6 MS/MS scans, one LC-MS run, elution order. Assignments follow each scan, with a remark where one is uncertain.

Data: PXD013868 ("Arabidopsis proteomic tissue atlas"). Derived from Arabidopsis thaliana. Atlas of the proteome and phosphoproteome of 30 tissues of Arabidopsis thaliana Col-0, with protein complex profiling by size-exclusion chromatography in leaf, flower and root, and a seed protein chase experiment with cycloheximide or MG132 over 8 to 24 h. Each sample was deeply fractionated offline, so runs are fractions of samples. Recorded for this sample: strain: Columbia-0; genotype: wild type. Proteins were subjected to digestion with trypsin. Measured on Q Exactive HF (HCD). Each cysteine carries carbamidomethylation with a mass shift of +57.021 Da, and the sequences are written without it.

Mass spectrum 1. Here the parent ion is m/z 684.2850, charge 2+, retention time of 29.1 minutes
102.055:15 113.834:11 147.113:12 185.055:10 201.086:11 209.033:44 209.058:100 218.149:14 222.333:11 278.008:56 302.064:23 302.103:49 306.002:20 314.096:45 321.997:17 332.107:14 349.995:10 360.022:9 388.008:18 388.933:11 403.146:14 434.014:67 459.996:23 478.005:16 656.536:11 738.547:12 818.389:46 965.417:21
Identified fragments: 147.113: y(1), 218.149: y(2), 818.389: y(8), 965.417: y(9), 332.107: b(3), 403.146: b(4), 185.055: b(2)-H2O, 314.096: b(3)-H2O, 102.055: imm. E
Potential peptides: {"DSEAM[Oxidation]EEEAAAAK": "90%"}
Backbone bonds with an ion: 5 of 12 | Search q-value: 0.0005 | Measured neutral mass: 1366.555 Da

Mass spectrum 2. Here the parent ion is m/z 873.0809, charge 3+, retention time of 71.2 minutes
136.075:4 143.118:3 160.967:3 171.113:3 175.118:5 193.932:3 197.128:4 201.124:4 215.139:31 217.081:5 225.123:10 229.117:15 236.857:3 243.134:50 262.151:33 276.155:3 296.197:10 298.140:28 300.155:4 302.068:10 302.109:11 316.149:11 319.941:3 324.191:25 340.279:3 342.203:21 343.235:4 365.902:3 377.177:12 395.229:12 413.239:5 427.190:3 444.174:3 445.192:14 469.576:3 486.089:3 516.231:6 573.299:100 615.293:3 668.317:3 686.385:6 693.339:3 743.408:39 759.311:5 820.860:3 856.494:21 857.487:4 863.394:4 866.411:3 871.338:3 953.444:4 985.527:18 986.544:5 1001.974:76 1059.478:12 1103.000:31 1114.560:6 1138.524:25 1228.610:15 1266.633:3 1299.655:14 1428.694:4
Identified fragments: 276.155: y(2), 866.411: y(15)^2+, 953.444: y(17)^2+, 1001.974: y(18)^2+, 1059.478: y(19)^2+, 1103.000: y(20)^2+, 1138.524: y(21)^2+, 243.134: b(2), 342.203: b(3), 413.239: b(4), 615.293: b(6), 225.123: b(2)-H2O, 324.191: b(3)-H2O, 395.229: b(4)-H2O, 215.139: a(2), 143.118: int. VA-CO, 171.113: int. VA, 201.124: int. VE-CO, 229.117: int. VE
Potential peptides: {"ELVASDPSSPQAAERDEIMESVEK": "90%"}
Backbone bonds with an ion: 8 of 23 | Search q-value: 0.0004 | Measured neutral mass: 2616.221 Da
Looks chimeric with: DTVEANEELGLPVDSR, charge 2, m/z 872.42; its peaks: 175.118: y(1), 217.081: b(2), 262.151: y(2), 316.149: b(3), 377.177: y(3), 445.192: b(4), 516.231: b(5), 573.299: y(5), 686.385: y(6), 743.408: y(7), 759.311: b(7), 985.527: y(9), 1228.610: y(11), 1299.655: y(12), 1428.694: y(13)

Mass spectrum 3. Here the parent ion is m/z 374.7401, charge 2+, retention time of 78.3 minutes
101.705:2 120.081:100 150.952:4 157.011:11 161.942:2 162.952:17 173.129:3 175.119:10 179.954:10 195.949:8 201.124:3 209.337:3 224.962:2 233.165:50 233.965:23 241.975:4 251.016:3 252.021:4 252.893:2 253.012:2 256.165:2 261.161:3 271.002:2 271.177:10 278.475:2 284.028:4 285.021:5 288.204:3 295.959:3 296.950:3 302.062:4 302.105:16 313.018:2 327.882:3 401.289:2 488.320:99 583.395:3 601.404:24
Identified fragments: 488.320: y(5), 601.404: y(6), 261.161: b(2), 201.124: y(2)-NH3, 271.177: y(3)-H2O, 233.165: a(2), 120.081: imm. F
Potential peptides: {"FLAKAAK": "60%"}
Measured neutral mass: 747.466 Da

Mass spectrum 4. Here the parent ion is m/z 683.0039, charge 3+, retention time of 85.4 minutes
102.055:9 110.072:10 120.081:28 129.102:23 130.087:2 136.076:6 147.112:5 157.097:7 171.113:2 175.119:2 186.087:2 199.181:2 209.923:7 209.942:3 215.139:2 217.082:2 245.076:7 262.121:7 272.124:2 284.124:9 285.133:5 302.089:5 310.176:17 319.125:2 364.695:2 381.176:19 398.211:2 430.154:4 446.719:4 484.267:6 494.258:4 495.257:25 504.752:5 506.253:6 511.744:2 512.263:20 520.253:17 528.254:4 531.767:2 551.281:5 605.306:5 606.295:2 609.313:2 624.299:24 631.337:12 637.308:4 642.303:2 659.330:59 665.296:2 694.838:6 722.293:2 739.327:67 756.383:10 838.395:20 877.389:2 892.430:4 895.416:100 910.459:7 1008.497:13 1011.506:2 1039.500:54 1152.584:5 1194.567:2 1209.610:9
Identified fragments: 147.112: y(1), 310.176: y(2), 495.257: y(4), 624.299: y(5), 739.327: y(6), 838.395: y(7), 895.416: y(8), 1008.497: y(9), 504.752: y(9)^2+, 1194.567: y(11), 694.838: y(13)^2+, 262.121: b(2), 512.263: b(4), 659.330: b(5), 756.383: b(6), 910.459: b(8), 1039.500: b(9), 520.253: b(9)^2+, 1152.584: b(10), 1209.610: b(11), 605.306: b(11)^2+, 129.102: y(1)-H2O, 130.087: y(1)-NH3, 722.293: y(6)-NH3, 637.308: y(12)-H2O^2+, 642.303: b(5)-NH3, 511.744: b(9)-NH3^2+, 484.267: a(4), 631.337: a(5), 1011.506: a(9), 157.097: int. GV, 171.113: int. IG, 186.087: int. GQ, 217.082: int. DE-CO, 245.076: int. DE, 272.124: int. GVD, 284.124: int. PGE, 285.133: int. HF, 381.176: int. PPGE, 430.154: int. DEGQ, 494.258: int. PPGEI, 551.281: int. PPGEIG, 102.055: imm. E, 110.072: imm. H, 120.081: imm. F, 136.076: imm. Y
Potential peptides: {"FNLHFPPGEIGVDEGQYK": "99%"}
Backbone bonds with an ion: 14 of 17 | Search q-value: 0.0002 | Measured neutral mass: 2045.990 Da

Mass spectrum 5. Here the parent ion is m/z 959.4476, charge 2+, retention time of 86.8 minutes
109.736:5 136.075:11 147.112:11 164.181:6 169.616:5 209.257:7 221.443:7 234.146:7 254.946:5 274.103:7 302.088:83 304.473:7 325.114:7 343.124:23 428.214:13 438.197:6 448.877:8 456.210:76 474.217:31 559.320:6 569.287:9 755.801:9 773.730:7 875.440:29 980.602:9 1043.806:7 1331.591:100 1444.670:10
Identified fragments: 147.112: y(1), 234.146: y(2), 875.440: y(7), 1331.591: y(11), 1444.670: y(12), 274.103: b(3), 474.217: b(5), 343.124: b(4)-H2O, 456.210: b(5)-H2O, 569.287: b(6)-H2O
Potential peptides: {"DGTSIIPEDDPCVWVSK": "90%"}
Backbone bonds with an ion: 6 of 16 | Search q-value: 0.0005 | Measured neutral mass: 1916.881 Da

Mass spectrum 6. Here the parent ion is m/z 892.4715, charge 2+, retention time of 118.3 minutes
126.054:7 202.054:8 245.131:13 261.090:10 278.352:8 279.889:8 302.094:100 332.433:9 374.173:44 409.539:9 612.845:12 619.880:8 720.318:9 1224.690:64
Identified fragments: 1224.690: y(11), 612.845: y(11)^2+, 245.131: b(2), 374.173: b(3), 261.090: int. ME
Potential peptides: {"IMEWPNLSVILDEPK": "60%"}
Measured neutral mass: 1782.928 Da